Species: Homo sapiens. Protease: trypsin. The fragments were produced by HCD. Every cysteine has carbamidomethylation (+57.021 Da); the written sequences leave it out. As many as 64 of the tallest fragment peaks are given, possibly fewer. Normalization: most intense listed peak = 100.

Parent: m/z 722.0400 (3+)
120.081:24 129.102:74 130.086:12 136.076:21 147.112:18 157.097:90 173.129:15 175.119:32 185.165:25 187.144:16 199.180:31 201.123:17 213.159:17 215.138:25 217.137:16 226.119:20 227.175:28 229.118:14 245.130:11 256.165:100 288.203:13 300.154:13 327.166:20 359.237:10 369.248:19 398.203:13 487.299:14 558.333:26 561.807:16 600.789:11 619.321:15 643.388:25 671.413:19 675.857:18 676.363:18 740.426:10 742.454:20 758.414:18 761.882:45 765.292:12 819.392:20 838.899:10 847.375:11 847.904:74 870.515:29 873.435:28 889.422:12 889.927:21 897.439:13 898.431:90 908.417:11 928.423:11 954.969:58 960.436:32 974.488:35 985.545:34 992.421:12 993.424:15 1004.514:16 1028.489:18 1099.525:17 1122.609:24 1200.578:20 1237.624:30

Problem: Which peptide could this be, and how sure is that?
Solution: (carb)-IVITGDGDIDHDQALAQAIR [fairly high]

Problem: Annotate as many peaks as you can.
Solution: 129.102 = a1+; 157.097 = b1+; 175.119 = y1+; 185.165 = internal VI-CO; 187.144 = internal IT-CO; 201.123 = internal DI-CO; 213.159 = internal VI; 215.138 = internal IT; 229.118 = internal DI; 256.165 = b2+; 288.203 = y2+; 359.237 = y3+; 369.248 = b3+; 487.299 = y4+; 558.333 = y5+; 561.807 = y10++; 619.321 = y11++; 671.413 = y6+; 675.857 = y12++; 676.363 = y12++ isotope; 742.454 = y7+; 761.882 = y14++; 819.392 = y15++; 838.899 = y16-H2O++; 847.904 = y16++; 870.515 = y8+; 889.422 = y17-H2O++; 889.927 = y17-NH3++; 898.431 = y17++; 954.969 = y18++; 985.545 = y9+; 1004.514 = y19++; 1122.609 = y10+; 1237.624 = y11+